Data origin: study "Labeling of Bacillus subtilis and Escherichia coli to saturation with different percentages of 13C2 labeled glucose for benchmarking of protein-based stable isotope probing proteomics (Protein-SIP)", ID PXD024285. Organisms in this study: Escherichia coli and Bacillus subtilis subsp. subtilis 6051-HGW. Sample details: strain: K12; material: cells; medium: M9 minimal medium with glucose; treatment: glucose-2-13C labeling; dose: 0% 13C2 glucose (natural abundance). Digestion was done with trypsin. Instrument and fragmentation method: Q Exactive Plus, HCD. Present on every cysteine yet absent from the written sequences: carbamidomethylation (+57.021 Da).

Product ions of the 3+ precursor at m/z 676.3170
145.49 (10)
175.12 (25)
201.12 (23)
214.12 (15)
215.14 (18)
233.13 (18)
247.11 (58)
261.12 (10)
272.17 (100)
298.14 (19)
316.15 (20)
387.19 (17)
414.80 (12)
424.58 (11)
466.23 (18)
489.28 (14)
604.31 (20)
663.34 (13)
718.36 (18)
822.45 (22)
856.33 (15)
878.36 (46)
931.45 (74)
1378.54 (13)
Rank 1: DSLAIFGNDYPTEDGTGVR
How sure: 0.90
Elemental formula: C87H131N23O33
Precursor mass error: +0.6 ppm
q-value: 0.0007
Protein match: UDP-glucose 4-epimerase (galE, P09147)
Residues: 213-231
Species: Escherichia coli
Residues whose order the peaks leave open: D1-L3, I5-Y10, P11-E13, G15-V18
Fragment assignments: 175.12 is y1, 298.14 is b3-H2O, 316.15 is b3, 387.19 is b4, 466.23 is y9++, 489.28 is y5, 604.31 is y6, 931.45 is y9